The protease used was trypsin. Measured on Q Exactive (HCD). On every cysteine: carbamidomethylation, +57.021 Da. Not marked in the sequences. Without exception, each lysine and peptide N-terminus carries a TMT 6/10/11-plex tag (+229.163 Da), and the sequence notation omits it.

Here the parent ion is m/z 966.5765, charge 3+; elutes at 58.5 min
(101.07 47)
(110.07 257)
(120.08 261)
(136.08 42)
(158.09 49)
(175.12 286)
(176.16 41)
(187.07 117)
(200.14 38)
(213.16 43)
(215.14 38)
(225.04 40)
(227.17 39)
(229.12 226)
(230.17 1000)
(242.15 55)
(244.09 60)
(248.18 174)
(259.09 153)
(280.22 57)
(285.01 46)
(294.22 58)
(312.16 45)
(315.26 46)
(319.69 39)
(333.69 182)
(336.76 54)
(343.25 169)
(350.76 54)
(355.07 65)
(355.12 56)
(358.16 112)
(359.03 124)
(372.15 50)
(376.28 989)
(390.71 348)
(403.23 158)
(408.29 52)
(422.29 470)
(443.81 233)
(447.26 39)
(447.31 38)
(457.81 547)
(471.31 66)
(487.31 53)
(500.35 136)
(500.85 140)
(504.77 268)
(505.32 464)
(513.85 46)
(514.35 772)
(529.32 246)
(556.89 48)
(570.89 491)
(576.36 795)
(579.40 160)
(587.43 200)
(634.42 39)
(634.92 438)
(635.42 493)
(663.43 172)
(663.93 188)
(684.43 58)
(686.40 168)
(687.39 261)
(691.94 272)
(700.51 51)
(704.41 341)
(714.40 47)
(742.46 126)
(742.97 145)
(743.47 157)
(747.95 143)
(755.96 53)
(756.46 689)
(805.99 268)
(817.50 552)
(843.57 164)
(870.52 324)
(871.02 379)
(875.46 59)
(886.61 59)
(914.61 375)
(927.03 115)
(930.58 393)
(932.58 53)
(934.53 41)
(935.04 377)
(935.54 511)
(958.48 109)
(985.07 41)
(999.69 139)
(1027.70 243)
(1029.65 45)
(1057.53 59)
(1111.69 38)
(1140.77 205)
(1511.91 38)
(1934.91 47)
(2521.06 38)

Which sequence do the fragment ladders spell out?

The precursor, m/z 966.5765 with charge state 3+, has neutral mass 2896.708 Da.

y series (read from the C-terminus; start 19.018, water plus a proton):
y1 376.28: +357.26 = K(+229.16)
y2 505.32: +129.04 = E
y3 576.36: +71.04 = A
y4 704.41: +128.05 = Q
y5 817.50: +113.09 = L/I
y6 930.58: +113.08 = L/I
y7 1029.65: +99.07 = V
Step from the final y ion to the whole peptide (MH+): 1868.06 = a stretch of undetermined residues

b ions in order from the N-terminus, measured from a proton (1.007):
b1 587.43: +586.42 = K(+229.16) with the terminal +229.16
b2 700.51: +113.08 = L/I
b3 843.57: +143.06 = E(+14.02)
b4 914.61: +71.04 = A
b5 1027.70: +113.09 = L/I
b6 1140.77: +113.07 = L/I
b? 1511.91: +371.14 = a stretch of undetermined residues

Given the precursor mass, the b ion at 1511.91 and the y ion at 1029.65 break bonds that are 357.16 apart: a stretch of undetermined residues

Putting the steps together: KLE(me)ALL(371.14 Da)(357.16 Da)VLLQAEK. This is not a full sequence. Leu and Ile weigh the same, so both are written L.

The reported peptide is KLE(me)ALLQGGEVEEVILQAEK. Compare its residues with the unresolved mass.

371.14 = QGGE (calculated 371.144)
357.16 = VEE (calculated 357.154)
Total: 2896.709 Da calculated, 2896.708 Da from the precursor.

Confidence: very likely, 90%
Annotated peaks:
101.07: Imm-Q
187.07: int GE
213.16: int VI
227.17: int LL
229.12: int EV
230.17: tag ion
242.15: int LQ
244.09: int GGE
259.09: int EE
294.22: b1^2
350.76: b2^2
358.16: int EVE
372.15: int QGGE
376.28: y1
422.29: b3^2
457.81: b4^2
487.31: y2-H2O
505.32: y2
514.35: b5^2
570.89: b6^2
576.36: y3
587.43: b1
634.92: b7^2
635.42: b7^2 isotope
663.43: b8^2
663.93: b8^2 isotope
686.40: y4-H2O
687.39: y4-NH3
691.94: b9^2
700.51: b2
704.41: y4
747.95: b10-NH3^2
756.46: b10^2
805.99: b11^2
817.50: y5
843.57: b3
870.52: b12^2
871.02: b12^2 isotope
886.61: a4
914.61: b4
930.58: y6
935.04: b13^2
935.54: b13^2 isotope
999.69: a5
1027.70: b5
1029.65: y7
1140.77: b6
1511.91: b10